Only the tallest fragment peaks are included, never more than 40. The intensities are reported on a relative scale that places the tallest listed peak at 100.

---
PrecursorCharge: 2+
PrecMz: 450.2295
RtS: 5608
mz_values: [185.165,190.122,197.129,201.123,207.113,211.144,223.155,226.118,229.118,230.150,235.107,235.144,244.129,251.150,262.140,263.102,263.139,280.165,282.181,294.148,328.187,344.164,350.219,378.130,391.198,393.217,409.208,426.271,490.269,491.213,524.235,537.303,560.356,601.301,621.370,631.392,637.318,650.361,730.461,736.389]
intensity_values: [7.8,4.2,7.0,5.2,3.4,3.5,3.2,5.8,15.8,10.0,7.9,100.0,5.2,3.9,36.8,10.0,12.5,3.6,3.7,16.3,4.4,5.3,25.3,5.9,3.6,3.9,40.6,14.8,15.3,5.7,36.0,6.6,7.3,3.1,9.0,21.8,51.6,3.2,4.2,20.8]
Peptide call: YVIDFDK
Conf.: very high
Mods: none
Precursor error: +0.9 ppm
Matched intensity: 65%
Taxon: Chlorobaculum tepidum
Peak assignments:
- 235.14: a2
- 637.32: y5
- 409.21: y3
- 262.14: y2
- 524.24: y4
- 736.39: y6
- 229.12: internal-ID
- 263.14: b2
- 263.10: internal-DF
- 235.11: internal-DF-CO
- 378.13: internal-DFD
- 491.21: internal-IDFD
- 201.12: internal-ID-CO
- 244.13: y2-H2O
- 328.19: internal-VID
- 391.20: y3-H2O
Probable second peptide in the scan: VLHPLAVQPVM[Oxidation]K, 3+, precursor 449.93. Ions: y2 294.15, b3 350.22, y3 393.22, y4 490.27, b5 560.36, b6 631.39, b7 730.46

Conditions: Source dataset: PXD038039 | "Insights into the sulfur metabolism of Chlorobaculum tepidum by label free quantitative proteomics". The origin of the sample is Chlorobaculum tepidum TLS. Recorded for this sample: material: whole cell lysate; time: 40 hours post incubation. The protein sample was treated with trypsin for digestion. Precursor fragmentation: HCD.